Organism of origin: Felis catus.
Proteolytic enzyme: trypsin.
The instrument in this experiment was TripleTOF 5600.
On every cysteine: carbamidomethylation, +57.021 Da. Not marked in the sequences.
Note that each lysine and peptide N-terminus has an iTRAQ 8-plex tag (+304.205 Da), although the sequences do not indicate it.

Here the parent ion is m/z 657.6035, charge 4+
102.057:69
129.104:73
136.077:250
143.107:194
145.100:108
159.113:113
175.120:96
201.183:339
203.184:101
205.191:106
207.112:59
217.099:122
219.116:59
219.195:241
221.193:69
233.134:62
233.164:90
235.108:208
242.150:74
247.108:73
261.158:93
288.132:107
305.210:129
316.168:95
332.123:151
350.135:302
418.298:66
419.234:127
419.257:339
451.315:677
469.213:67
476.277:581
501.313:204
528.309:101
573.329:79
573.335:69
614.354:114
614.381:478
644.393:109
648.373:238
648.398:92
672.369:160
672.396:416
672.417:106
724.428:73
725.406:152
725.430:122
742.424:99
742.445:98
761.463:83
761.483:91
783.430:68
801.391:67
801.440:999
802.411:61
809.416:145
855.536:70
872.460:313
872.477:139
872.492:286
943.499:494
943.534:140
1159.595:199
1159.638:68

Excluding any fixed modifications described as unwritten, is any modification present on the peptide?
No, none to report.

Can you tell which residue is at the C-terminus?
Lysine, i.e. K.

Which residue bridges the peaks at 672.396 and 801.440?
With a residue mass of 129.043, glutamate (E) matches the gap of 129.044.

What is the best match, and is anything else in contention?
NGPVEAAFSVFSDFLQYK 99%

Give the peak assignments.
y1 451.315; y2 614.381; y3 742.445; b1 419.257; b2 476.277; b3 573.329; b4 672.396; b5 801.440; b6 872.477; y3-H2O 724.428; y3-NH3 725.406; b5-H2O 783.430; b9-H2O 1159.595; int(FS-CO) 207.112; int(FS-H2O) 217.099; int(FL-CO) 233.164; int(FS) 235.108; int(LQ) 242.150; int(FL) 261.158; int(FSD-H2O) 332.123; int(FSD) 350.135; immonium Y 136.077; tag ion 305.210

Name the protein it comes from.
Cathepsin B (CTSB, A0ABI7WT34), residues 246 to 263.

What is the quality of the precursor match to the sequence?
The calculated m/z equals 657.6046; accordingly, the error equals -1.7 ppm.

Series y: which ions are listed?
y1, y2 and y3.

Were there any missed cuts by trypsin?
Zero.